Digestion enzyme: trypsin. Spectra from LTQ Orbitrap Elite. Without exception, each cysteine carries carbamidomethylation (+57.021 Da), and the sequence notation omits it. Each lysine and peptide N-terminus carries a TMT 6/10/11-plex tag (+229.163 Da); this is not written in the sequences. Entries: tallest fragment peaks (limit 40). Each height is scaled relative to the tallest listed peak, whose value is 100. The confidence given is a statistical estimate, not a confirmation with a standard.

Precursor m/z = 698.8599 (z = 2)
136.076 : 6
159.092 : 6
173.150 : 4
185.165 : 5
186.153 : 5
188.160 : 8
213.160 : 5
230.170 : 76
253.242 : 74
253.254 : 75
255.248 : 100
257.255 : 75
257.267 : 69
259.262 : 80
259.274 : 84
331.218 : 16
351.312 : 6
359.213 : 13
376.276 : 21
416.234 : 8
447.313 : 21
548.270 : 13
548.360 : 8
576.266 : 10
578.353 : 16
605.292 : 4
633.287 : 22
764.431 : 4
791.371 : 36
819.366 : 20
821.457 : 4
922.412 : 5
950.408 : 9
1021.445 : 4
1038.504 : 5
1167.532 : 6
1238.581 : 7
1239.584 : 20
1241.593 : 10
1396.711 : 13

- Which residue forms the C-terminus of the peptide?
  The residue is lysine (K).

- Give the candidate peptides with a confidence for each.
  - EGCGWMAK	confident, 99%

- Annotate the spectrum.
  immonium W = 159.092, cleaved tag = 230.170, a1 = 331.218, b1 = 359.213, y1 = 376.276, b2 = 416.234, y2 = 447.313, a3 = 548.270, b3 = 576.266, y3 = 578.353, a4 = 605.292, b4 = 633.287, y4 = 764.431, a5 = 791.371, b5 = 819.366, y5 = 821.457, a6 = 922.412, b6 = 950.408, b7 = 1021.445, y7 = 1038.504, precursor = 1396.711

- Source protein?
  NADH dehydrogenase [ubiquinone] flavoprotein 1, mitochondrial (MGAL_10B050832, A0A8B6BFI3), residues 392 to 399.

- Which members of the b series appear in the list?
  b1, b2, b3, b4, b5, b6 and b7.